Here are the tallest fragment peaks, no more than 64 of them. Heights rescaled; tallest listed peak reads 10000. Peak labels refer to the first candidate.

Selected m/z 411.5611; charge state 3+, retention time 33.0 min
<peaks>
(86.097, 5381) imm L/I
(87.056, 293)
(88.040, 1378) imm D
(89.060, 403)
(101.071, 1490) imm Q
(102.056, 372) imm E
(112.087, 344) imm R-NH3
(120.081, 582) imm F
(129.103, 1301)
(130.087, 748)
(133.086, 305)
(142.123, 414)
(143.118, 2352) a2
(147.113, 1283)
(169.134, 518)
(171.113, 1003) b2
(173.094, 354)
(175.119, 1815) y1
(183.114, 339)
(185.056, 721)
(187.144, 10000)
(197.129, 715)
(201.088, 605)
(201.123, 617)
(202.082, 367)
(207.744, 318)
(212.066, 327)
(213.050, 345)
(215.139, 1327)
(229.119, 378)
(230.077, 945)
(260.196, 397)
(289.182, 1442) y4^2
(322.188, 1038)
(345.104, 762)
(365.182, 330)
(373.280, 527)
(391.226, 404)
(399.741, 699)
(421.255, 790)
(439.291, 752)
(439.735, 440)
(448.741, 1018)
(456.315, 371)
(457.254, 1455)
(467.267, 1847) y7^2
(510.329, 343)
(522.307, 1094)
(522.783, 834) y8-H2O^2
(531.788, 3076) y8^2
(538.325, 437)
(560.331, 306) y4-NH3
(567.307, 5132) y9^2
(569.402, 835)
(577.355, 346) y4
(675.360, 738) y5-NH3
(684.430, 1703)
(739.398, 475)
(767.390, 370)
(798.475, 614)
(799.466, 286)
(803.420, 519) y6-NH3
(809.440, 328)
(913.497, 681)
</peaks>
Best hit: VAELQDFVRR
Match probability: 99%
Calculated monoisotopic mass: 1231.6673 Da | Error: -4.7 ppm | Precursor neutral mass: 1231.661 Da | Residues whose order the peaks leave open: L4-D6, F7-R9

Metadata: Biological source: Burkholderia sp. H5.7(2011). Cell pellets lysed in SDS buffer with freeze-thaw and bead beating; SDS-PAGE lanes cut into four sections, in-gel trypsin digestion; nanoLC C18 60 min gradient, Q Exactive HF data-dependent MS/MS; three technical replicates. Sample details: strain: SRS-46; genome: SAMN08567954; material: cells; treatment: untreated (no uranium); dose: 0 µM uranium; time: 1 day; medium: 4 M medium with 0.04% yeast extract. Protein digestion was performed with trypsin.